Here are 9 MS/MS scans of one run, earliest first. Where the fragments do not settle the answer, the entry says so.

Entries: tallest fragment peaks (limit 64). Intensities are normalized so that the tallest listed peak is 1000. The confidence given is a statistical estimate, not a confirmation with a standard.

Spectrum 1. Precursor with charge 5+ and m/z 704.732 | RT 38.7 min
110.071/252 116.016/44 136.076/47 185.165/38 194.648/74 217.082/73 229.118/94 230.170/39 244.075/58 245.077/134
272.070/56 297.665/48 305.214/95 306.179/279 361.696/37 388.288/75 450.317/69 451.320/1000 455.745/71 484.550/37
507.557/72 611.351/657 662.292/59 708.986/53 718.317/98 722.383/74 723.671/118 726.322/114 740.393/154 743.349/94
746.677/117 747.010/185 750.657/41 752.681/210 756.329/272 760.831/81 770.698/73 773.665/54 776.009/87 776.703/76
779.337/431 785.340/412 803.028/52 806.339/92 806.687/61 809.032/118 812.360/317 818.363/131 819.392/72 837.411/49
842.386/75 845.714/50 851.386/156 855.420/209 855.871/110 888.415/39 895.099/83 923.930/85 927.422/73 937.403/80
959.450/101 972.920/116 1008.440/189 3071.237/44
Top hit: (+304.21)-NHRES(+79.97)NSNQC(+57.02)VYAAHNSVVIDEC(+57.02)K(+304.21), probability 95%
Chemical formula: C130[13C]14H230N41[15N]4O51PS2 | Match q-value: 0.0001 | Precursor neutral mass: 3518.624 Da
Peak annotations: [(451.320, "y1"), (611.351, "y2"), (306.179, "y2++"), (740.393, "y3"), (855.420, "y4"), (662.292, "b8++"), (726.322, "b9++"), (484.550, "b9+++"), (806.339, "b10++"), (855.871, "b11++"), (937.403, "b12++"), (972.920, "b13++"), (718.317, "b15+++"), (756.329, "b16+++"), (785.340, "b17+++"), (818.363, "b18+++"), (851.386, "b19+++"), (927.422, "b21+++"), (297.665, "y2-NH3++"), (722.383, "y3-H2O"), (361.696, "y3-H2O++"), (837.411, "y4-H2O"), (455.745, "b5-H3PO4++"), (888.415, "b12-H3PO4++"), (923.930, "b13-H3PO4++"), (959.450, "b14-H3PO4++"), (217.082, "int(DE-CO)"), (229.118, "int(ID)"), (245.077, "int(DE)"), (110.071, "imm. H"), (136.076, "imm. Y"), (305.214, "intact tag")]

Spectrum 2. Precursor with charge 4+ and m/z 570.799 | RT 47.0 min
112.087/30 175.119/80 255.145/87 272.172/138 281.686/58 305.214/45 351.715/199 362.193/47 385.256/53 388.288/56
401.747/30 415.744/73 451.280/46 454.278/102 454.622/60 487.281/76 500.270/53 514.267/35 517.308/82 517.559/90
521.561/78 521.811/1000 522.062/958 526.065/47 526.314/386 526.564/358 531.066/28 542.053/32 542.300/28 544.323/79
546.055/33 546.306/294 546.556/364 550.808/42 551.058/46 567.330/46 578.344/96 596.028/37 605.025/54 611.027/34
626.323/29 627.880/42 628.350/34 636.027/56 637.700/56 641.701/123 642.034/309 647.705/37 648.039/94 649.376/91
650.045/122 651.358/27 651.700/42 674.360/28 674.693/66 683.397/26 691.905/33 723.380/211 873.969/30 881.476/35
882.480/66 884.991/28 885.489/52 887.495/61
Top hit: (+304.21)-TRAS(+79.97)QVK(+304.21)PGDS(+79.97)LPR, probability 90%; else (+304.21)-T(+79.97)RASQVK(+304.21)PGDS(+79.97)LPR, probability 5%
Too few site-determining ions to place the modification firmly.
Chemical formula: C79[13C]14H162N24[15N]4O33P2 | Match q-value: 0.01 | Precursor neutral mass: 2279.167 Da
Peak annotations (top candidate): [(175.119, "y1"), (272.172, "y2"), (385.256, "y3"), (281.686, "b2++"), (514.267, "b6++"), (487.281, "b7+++"), (255.145, "y2-NH3"), (454.278, "y4-H3PO4"), (626.323, "y6-H3PO4"), (723.380, "y7-H3PO4"), (362.193, "y7-H3PO4++"), (578.344, "y8-H3PO4++"), (627.880, "y9-H3PO4++"), (691.905, "y10-H3PO4++"), (351.715, "b4-H3PO4++"), (415.744, "b5-H3PO4++"), (546.306, "p-H3PO4++++"), (112.087, "imm. R-NH3"), (305.214, "intact tag"), (546.556, "p-H3PO4++++ 13C")]

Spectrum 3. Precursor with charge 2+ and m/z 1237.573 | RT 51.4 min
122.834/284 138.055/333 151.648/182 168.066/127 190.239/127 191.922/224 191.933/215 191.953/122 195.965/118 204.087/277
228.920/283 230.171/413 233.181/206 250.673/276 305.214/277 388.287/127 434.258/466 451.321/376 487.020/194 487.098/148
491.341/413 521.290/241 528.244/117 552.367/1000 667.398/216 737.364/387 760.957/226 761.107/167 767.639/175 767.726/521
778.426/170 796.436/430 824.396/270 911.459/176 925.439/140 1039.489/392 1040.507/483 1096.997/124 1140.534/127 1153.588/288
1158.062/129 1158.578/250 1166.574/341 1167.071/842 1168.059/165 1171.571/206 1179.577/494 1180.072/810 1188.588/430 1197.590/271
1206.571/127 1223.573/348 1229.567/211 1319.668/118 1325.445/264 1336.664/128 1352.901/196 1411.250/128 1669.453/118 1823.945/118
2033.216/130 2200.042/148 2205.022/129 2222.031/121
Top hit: (+304.21)-ESSESTNTT(+79.97)IEDEDTK(+304.21), probability 95%
Chemical formula: C85[13C]14H163N20[15N]4O46P | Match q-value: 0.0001 | Precursor neutral mass: 2473.131 Da
Peak annotations: [(451.321, "y1"), (552.367, "y2"), (667.398, "y3"), (796.436, "y4"), (911.459, "y5"), (1040.507, "y6"), (1153.588, "y7"), (434.258, "b1"), (521.290, "b2"), (737.364, "b4"), (824.396, "b5"), (925.439, "b6"), (1039.489, "b7"), (1140.534, "b8"), (778.426, "y4-H2O"), (1223.573, "b9-H3PO4"), (1336.664, "b10-H3PO4"), (1188.588, "p-H3PO4++"), (305.214, "intact tag")]

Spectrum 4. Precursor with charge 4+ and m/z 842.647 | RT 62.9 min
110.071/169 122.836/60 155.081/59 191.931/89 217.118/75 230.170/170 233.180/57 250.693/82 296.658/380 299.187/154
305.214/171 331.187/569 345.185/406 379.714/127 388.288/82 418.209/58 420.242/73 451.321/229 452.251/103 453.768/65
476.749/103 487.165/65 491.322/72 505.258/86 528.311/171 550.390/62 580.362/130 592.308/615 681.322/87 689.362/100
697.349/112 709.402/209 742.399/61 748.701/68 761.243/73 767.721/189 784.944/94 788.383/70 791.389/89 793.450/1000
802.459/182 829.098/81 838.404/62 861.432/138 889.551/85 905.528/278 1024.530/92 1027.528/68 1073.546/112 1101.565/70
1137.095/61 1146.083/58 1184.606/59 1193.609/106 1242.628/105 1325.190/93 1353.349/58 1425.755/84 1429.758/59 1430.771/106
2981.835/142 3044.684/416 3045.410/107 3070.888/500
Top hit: (+304.21)-M(+15.99)AS(+79.97)PPPSGPPSAAHTPFHQS(+79.97)PVEEK(+304.21), probability 99%
Chemical formula: C130[13C]14H223N33[15N]4O49P2S | Precursor neutral mass: 3366.559 Da
Peak annotations: [(451.321, "y1"), (580.362, "y2"), (709.402, "y3"), (905.528, "y5"), (791.389, "y10++"), (452.251, "b1"), (742.399, "y10-H3PO4++"), (1024.530, "y16-H3PO4++"), (1101.565, "y18-H3PO4++"), (1193.609, "y20-H3PO4++"), (592.308, "b3-H3PO4"), (689.362, "b4-H3PO4"), (1027.528, "b8-H3PO4"), (110.071, "imm. H"), (305.214, "intact tag")]

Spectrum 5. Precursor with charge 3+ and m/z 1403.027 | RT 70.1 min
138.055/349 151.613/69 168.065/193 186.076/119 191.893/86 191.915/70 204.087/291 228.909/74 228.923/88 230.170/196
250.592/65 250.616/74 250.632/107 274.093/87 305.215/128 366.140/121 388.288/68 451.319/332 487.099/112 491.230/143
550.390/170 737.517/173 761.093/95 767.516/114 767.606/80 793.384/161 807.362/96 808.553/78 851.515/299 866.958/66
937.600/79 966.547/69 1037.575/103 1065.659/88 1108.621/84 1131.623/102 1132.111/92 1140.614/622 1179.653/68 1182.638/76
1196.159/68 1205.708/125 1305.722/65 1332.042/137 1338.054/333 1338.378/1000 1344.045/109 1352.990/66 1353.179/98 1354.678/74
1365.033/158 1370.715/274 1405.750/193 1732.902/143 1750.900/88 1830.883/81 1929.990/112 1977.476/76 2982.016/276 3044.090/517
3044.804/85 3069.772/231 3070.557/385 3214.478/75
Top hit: (+304.21)-K(+304.21)AEGAGT(+79.97)EEEGT(+79.97)PK(+304.21)ESEPQAAADATEVK(+304.21), probability 35%; else (+304.21)-K(+304.21)AEGAGT(+79.97)EEEGTPK(+304.21)ES(+79.97)EPQAAADATEVK(+304.21), probability 30%; else (+304.21)-K(+304.21)AEGAGTEEEGT(+79.97)PK(+304.21)ES(+79.97)EPQAAADATEVK(+304.21), probability 30%
Too few site-determining ions to place the modification firmly.
Precursor neutral mass: 4206.059 Da
Peak annotations (top candidate): [(451.319, "y1"), (550.390, "y2"), (851.515, "y5"), (966.547, "y6"), (1037.575, "y7"), (1108.621, "y8"), (1179.653, "y9"), (737.517, "b1"), (808.553, "b2"), (937.600, "b3"), (1065.659, "b5"), (1205.708, "b7-H3PO4"), (1830.883, "b12-H3PO4"), (1353.179, "b17-H3PO4++"), (305.215, "intact tag")]

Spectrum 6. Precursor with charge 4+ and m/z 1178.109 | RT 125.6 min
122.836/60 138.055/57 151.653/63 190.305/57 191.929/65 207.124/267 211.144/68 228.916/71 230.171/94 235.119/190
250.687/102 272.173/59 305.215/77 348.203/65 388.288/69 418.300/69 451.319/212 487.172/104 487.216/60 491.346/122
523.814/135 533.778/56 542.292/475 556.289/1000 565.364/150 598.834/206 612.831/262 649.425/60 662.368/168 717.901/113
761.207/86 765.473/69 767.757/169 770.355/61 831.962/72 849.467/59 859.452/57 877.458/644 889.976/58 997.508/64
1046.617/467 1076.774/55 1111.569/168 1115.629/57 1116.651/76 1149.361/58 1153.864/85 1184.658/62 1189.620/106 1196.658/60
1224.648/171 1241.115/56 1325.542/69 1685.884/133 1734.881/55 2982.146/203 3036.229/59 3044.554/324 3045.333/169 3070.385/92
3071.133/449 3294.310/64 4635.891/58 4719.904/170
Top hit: (+304.21)-IEDSQPHIPLIDDTDLEEDAALK(+304.21)QNSS(+79.97)PPSSLNK(+304.21), probability 80%; else (+304.21)-IEDSQPHIPLIDDTDLEEDAALK(+304.21)QNS(+79.97)SPPSSLNK(+304.21), probability 5%
Too few site-determining ions to place the modification firmly.
Precursor neutral mass: 4708.407 Da
Peak annotations (top candidate): [(451.319, "y1"), (565.364, "y2"), (765.473, "y4"), (1046.617, "y7"), (523.814, "y7++"), (418.300, "b1"), (662.368, "b3"), (877.458, "b5"), (1111.569, "b7"), (556.289, "b7++"), (1224.648, "b8"), (612.831, "b8++"), (717.901, "b10++"), (831.962, "b12++"), (997.508, "b15++"), (1734.881, "y26-NH3++"), (859.452, "b5-H2O"), (849.467, "a5"), (1196.658, "a8"), (207.124, "int(PH-CO)"), (211.144, "int(IP)"), (235.119, "int(PH)"), (348.203, "int(PHI)"), (305.215, "intact tag")]

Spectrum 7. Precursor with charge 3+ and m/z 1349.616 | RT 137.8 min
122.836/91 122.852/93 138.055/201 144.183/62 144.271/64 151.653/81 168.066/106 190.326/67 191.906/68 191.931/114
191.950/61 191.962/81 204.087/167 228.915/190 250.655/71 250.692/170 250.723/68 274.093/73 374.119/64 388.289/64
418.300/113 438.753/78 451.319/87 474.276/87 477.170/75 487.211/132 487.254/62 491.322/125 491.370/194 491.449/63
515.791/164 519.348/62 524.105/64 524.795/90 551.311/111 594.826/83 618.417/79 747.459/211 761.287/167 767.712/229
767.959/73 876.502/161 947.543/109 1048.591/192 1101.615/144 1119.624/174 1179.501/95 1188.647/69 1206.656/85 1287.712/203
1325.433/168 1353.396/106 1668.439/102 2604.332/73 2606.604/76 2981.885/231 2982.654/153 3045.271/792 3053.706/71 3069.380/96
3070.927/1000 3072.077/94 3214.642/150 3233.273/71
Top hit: (+304.21)-LTVEEATASVSEGGGLQGISM(+15.99)K(+304.21)DS(+79.97)DEEDEEDD, probability 35%; else (+304.21)-LTVEEATASVSEGGGLQGIS(+79.97)M(+15.99)K(+304.21)DSDEEDEEDD, probability 25%; else (+304.21)-LTVEEATASVS(+79.97)EGGGLQGISM(+15.99)K(+304.21)DSDEEDEEDD, probability 15%; else (+304.21)-LTVEEATAS(+79.97)VSEGGGLQGISM(+15.99)K(+304.21)DSDEEDEEDD, probability 15%
Too few site-determining ions to place the modification firmly.
Precursor neutral mass: 4045.826 Da
Peak annotations (top candidate): [(418.300, "b1"), (519.348, "b2"), (618.417, "b3"), (747.459, "b4"), (876.502, "b5"), (947.543, "b6"), (1048.591, "b7"), (1119.624, "b8"), (1206.656, "b9"), (1101.615, "b8-H2O"), (1188.647, "b9-H2O"), (1287.712, "b10-H2O")]

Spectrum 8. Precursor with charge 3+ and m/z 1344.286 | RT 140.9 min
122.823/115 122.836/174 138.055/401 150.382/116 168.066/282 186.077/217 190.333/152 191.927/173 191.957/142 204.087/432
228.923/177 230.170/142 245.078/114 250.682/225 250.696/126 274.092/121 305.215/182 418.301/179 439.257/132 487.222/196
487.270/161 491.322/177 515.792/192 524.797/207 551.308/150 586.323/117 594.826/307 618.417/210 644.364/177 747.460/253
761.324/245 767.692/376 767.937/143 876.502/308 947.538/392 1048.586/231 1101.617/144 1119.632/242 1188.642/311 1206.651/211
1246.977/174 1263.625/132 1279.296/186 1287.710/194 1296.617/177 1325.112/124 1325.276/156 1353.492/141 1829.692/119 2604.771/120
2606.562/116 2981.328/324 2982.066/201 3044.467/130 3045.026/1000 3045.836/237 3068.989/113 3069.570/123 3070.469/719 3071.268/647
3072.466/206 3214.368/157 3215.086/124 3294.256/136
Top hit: (+304.21)-LTVEEATAS(+79.97)VSEGGGLQGISMK(+304.21)DSDEEDEEDD, probability 55%; else (+304.21)-LTVEEATASVSEGGGLQGISMK(+304.21)DS(+79.97)DEEDEEDD, probability 15%; else (+304.21)-LTVEEATASVSEGGGLQGIS(+79.97)MK(+304.21)DSDEEDEEDD, probability 15%; else (+304.21)-LTVEEATASVS(+79.97)EGGGLQGISMK(+304.21)DSDEEDEEDD, probability 5%
Too few site-determining ions to place the modification firmly.
Precursor neutral mass: 4029.836 Da
Peak annotations (top candidate): [(418.301, "b1"), (618.417, "b3"), (747.460, "b4"), (876.502, "b5"), (947.538, "b6"), (1048.586, "b7"), (1119.632, "b8"), (1101.617, "b8-H2O"), (1188.642, "b9-H3PO4"), (1287.710, "b10-H3PO4"), (305.215, "intact tag")]

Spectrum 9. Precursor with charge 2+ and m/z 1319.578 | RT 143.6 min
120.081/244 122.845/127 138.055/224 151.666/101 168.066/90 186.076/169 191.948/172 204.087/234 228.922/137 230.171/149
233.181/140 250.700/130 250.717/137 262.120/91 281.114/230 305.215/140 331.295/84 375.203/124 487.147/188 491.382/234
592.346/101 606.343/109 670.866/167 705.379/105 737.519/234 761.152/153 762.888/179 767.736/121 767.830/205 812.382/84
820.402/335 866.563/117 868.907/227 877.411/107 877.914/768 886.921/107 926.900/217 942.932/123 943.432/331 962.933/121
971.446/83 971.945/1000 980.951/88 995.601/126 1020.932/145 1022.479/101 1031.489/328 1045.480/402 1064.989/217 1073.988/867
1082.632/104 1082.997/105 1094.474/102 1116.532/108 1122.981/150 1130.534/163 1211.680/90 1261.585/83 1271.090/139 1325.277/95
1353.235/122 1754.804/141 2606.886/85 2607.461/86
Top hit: (+304.21)-K(+304.21)EESEES(+79.97)DDDMGFGLFD, probability 99%
Chemical formula: C97[13C]14H167N20[15N]4O45PS | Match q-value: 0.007 | Precursor neutral mass: 2637.141 Da
Peak annotations: [(281.114, "y2"), (737.519, "b1"), (866.563, "b2"), (995.601, "b3"), (1082.632, "b4"), (1211.680, "b5"), (926.900, "b10++"), (1020.932, "b12++"), (1094.474, "b13++"), (1122.981, "b14++"), (762.888, "b8-H3PO4++"), (820.402, "b9-H3PO4++"), (1754.804, "b10-H3PO4"), (877.914, "b10-H3PO4++"), (943.432, "b11-H3PO4++"), (971.945, "b12-H3PO4++"), (1045.480, "b13-H3PO4++"), (1073.988, "b14-H3PO4++"), (1130.534, "b15-H3PO4++"), (262.120, "int(GFG)"), (375.203, "int(GFGL)"), (120.081, "imm. F"), (305.215, "intact tag")]

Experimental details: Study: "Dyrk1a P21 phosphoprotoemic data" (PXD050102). The biological material was derived from Mus musculus. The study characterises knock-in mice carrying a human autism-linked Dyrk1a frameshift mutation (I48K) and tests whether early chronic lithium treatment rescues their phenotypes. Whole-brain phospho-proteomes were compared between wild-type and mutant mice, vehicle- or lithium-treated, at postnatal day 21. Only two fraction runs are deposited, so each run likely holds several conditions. The sample: material: whole brain; time: postnatal day 21; extract: phosphopeptide immunoaffinity enrichment. Proteins were digested with trypsin. Peptides were fragmented with HCD and the spectra were recorded on Orbitrap Fusion.